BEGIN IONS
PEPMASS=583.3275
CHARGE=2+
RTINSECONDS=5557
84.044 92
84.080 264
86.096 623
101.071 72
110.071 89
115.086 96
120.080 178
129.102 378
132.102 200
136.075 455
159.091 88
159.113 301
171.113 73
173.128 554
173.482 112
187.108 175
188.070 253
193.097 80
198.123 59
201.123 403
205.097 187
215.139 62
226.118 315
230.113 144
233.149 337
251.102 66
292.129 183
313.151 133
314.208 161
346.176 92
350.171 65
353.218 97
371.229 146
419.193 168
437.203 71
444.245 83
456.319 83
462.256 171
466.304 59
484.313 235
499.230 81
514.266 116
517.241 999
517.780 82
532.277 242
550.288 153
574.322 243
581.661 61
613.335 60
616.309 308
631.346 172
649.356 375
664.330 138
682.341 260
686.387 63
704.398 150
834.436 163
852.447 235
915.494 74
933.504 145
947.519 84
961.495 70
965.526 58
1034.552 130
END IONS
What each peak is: y1 = 132.10 | y2 = 233.15 | y4 = 462.26 | y6 = 682.34 | y8 = 852.45 | y9 = 965.53 | b2 = 201.12 | b3 = 314.21 | b4 = 371.23 | b5 = 484.31 | b7 = 704.40 | b9 = 933.50 | b10 = 1034.55 | y2-H2O = 215.14 | y4-H2O = 444.25 | y6-H2O = 664.33 | y8-H2O = 834.44 | y9-H2O = 947.52 | b4-H2O = 353.22 | b5-H2O = 466.30 | b7-H2O = 686.39 | b9-H2O = 915.49 | a2 = 173.13 | a5 = 456.32 | parent-H2O(2+) = 574.32 | internal-IG = 171.11 | internal-TQ = 230.11 | imm. Q-NH3 = 84.04 | imm. L/I = 86.10 | imm. Q = 101.07 | imm. Y = 136.08
Possible identities:
* SLIGLGYTQTL, 0.99
Mods: none | Calculated mass: 1164.6390 Da | Explained intensity: 49% | Order not shown by the fragments: S1-L2, G6-Y7, T8-Q9
Probable second peptide in the scan: SVYSIVPQSW (2+), giving b2 = 187.11 | y1 = 205.10 | y2 = 292.13 | b3 = 350.17 | b4 = 437.20 | y4 = 517.24 | b5 = 550.29 | y5 = 616.31 | b6 = 649.36 | b9 = 961.50

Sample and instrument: Taxon: Homo sapiens. Sample conditions: run type: fraction series; strain: SK-N-MC expressing HLA-A*02:01; material: cells; health: Ewing sarcoma; treatment: interferon gamma; dose: 100 IU/mL; time: 24 h; extract: HLA class I peptides (bb7.2 immunoprecipitation); fraction: 7. Protease treatment was omitted before the peptides were measured. Instrument used: Orbitrap Fusion. Fragmentation used: HCD.